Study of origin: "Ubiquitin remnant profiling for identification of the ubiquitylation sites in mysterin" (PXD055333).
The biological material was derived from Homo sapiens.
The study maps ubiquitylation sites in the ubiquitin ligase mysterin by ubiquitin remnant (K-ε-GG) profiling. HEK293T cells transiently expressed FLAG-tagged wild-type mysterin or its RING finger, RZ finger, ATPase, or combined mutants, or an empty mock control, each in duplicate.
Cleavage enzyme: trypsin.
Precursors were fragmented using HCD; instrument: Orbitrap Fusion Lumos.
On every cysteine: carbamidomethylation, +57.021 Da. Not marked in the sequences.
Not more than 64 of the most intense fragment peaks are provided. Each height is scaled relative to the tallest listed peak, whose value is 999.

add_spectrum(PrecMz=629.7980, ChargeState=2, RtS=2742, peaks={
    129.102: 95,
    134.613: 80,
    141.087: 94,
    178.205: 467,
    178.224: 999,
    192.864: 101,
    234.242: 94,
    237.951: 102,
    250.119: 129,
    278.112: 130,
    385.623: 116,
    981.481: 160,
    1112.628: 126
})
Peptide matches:
1. NYFAK[GG]VDCK [55%]
Assignments:
129.102	y1-H2O
250.119	a2
278.112	b2
981.481	y7